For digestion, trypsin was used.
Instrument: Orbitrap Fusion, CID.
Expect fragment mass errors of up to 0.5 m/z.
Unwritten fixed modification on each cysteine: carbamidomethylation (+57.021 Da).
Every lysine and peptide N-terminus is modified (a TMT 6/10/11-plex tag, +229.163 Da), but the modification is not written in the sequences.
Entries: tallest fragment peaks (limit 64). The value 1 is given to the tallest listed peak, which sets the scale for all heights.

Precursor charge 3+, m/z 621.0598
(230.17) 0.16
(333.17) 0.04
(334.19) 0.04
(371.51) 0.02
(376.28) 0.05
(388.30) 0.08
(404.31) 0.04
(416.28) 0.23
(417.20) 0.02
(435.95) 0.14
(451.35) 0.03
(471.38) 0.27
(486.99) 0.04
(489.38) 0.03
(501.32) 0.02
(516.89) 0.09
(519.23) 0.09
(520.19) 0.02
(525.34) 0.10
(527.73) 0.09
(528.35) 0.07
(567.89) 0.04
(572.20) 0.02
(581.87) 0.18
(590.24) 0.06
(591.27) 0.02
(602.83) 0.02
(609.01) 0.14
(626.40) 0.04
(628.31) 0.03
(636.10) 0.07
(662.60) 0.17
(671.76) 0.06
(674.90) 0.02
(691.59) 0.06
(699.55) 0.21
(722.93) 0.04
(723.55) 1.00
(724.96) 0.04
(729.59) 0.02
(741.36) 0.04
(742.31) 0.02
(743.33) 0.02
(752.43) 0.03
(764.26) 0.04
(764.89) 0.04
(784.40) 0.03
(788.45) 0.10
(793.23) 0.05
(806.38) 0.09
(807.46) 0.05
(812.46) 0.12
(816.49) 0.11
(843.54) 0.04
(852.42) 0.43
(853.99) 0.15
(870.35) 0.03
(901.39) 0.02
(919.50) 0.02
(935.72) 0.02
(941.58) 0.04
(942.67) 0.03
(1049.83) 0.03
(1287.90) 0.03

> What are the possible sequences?
WPIWPPRPLLK (prob. 0.99)

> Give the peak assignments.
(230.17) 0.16 [unassigned]
(333.17) 0.04 [unassigned]
(334.19) 0.04 [unassigned]
(371.51) 0.02 [unassigned]
(376.28) 0.05 [y1]
(388.30) 0.08 [a1]
(404.31) 0.04 [unassigned]
(416.28) 0.23 [b1]
(417.20) 0.02 [b1 isotope]
(435.95) 0.14 [unassigned]
(451.35) 0.03 [unassigned]
(471.38) 0.27 [y2-H2O]
(486.99) 0.04 [unassigned]
(489.38) 0.03 [y2]
(501.32) 0.02 [unassigned]
(516.89) 0.09 [unassigned]
(519.23) 0.09 [unassigned]
(520.19) 0.02 [unassigned]
(525.34) 0.10 [y7++]
(527.73) 0.09 [unassigned]
(528.35) 0.07 [unassigned]
(567.89) 0.04 [unassigned]
(572.20) 0.02 [unassigned]
(581.87) 0.18 [b7++]
(590.24) 0.06 [unassigned]
(591.27) 0.02 [unassigned]
(602.83) 0.02 [unassigned]
(609.01) 0.14 [unassigned]
(626.40) 0.04 [b3]
(628.31) 0.03 [unassigned]
(636.10) 0.07 [unassigned]
(662.60) 0.17 [unassigned]
(671.76) 0.06 [unassigned]
(674.90) 0.02 [y9++]
(691.59) 0.06 [unassigned]
(699.55) 0.21 [y4]
(722.93) 0.04 [unassigned]
(723.55) 1.00 [y10++]
(724.96) 0.04 [unassigned]
(729.59) 0.02 [unassigned]
(741.36) 0.04 [unassigned]
(742.31) 0.02 [unassigned]
(743.33) 0.02 [unassigned]
(752.43) 0.03 [unassigned]
(764.26) 0.04 [unassigned]
(764.89) 0.04 [unassigned]
(784.40) 0.03 [unassigned]
(788.45) 0.10 [unassigned]
(793.23) 0.05 [unassigned]
(806.38) 0.09 [unassigned]
(807.46) 0.05 [unassigned]
(812.46) 0.12 [b4]
(816.49) 0.11 [unassigned]
(843.54) 0.04 [unassigned]
(852.42) 0.43 [unassigned]
(853.99) 0.15 [unassigned]
(870.35) 0.03 [unassigned]
(901.39) 0.02 [unassigned]
(919.50) 0.02 [unassigned]
(935.72) 0.02 [unassigned]
(941.58) 0.04 [unassigned]
(942.67) 0.03 [unassigned]
(1049.83) 0.03 [y7]
(1287.90) 0.03 [unassigned]

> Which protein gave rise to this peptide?
EXPERA domain-containing protein (PAPYR_2956, A0ABQ8UNG2), residues 39 to 49.

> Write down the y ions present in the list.
y1, y2, y4, y7, y9 and y10.

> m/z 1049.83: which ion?
What appears at m/z 1049.83 is y7, namely the last 7 residues (PPRPLLK), charge 1+.